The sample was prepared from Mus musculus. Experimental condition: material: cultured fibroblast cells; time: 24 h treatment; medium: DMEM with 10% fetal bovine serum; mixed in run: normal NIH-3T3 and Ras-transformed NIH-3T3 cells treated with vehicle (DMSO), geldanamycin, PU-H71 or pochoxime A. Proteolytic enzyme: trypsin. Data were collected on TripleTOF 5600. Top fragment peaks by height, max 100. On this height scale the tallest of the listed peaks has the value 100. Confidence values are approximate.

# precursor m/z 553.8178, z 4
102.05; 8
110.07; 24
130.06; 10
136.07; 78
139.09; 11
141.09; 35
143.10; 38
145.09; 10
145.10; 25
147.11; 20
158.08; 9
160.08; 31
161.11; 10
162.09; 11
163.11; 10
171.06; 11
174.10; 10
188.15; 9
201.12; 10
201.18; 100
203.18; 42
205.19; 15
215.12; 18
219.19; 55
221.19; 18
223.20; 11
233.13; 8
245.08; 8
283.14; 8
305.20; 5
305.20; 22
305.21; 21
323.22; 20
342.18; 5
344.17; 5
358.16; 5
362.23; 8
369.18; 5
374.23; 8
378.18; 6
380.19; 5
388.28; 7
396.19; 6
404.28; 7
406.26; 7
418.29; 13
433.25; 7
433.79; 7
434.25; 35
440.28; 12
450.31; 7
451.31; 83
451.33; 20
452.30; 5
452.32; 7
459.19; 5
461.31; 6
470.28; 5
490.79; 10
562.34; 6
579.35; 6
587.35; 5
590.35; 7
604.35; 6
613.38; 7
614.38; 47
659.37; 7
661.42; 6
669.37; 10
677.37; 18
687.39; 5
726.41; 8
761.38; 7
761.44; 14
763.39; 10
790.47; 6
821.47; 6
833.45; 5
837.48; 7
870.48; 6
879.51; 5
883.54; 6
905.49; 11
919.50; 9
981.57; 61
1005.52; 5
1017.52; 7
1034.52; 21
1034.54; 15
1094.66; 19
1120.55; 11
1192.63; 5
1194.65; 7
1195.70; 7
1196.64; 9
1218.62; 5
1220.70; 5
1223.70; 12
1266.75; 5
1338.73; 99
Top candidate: (+304.21)-EK(+304.21)DLEDLFYK(+304.21) (99%)
Modifications: an iTRAQ 8-plex tag on the N-terminus, an iTRAQ 8-plex tag on K2 and an iTRAQ 8-plex tag on K10; Chemical formula: C81[13C]21H162N21[15N]3O29; Monoisotopic mass: 2211.2555 Da; Precursor error: -6.1 ppm; Share of listed intensity explained: 32%; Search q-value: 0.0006; Protein: Serine/arginine-rich splicing factor 9 (Srsf9, Q9D0B0); Residues: 28-37; Species: Mus musculus
Peak identities: 136.07 immonium Y | 305.21 cleaved tag | 358.16 DLE internal | 406.26 a1 | 434.25 b1 | 451.31 y1 | 614.38 y2 | 726.41 b7^2+ | 761.44 y3 | 981.57 b3 | 1094.66 b4 | 1195.70 a5 | 1223.70 b5 | 1338.73 b6